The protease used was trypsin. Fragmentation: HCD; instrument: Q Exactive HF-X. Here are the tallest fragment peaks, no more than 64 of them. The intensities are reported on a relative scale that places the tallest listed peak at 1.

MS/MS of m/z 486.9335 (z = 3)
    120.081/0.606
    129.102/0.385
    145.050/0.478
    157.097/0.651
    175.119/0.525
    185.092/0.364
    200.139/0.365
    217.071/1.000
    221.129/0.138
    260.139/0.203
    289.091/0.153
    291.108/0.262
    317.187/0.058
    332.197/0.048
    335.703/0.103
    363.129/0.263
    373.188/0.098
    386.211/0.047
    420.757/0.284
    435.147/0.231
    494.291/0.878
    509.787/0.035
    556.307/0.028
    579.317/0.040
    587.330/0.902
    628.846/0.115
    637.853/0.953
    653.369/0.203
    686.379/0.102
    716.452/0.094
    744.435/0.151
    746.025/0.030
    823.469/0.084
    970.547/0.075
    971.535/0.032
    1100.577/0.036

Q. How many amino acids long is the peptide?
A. The peptide has 12 residues.

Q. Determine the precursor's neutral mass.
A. From (m/z − 1.00728) × 3 we get 1457.779 Da.

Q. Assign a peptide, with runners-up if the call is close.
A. SPTWFGIPRLER, probability 0.99

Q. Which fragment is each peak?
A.
120.081,imm(F)
157.097,a2
175.119,y1
185.092,b2
335.703,y5(2+)
420.757,y7(2+)
494.291,y8(2+)
587.330,y9(2+)
628.846,y10-18(2+)
637.853,y10(2+)
653.369,y5-17
686.379,y11(2+)
970.547,y8-17

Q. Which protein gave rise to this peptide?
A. General transcription factor II-I (Gtf2i, Q9ESZ8), residues 620 to 631.

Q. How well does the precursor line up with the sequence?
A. Taking 486.9333 as the calculated m/z, the error equals +0.5 ppm.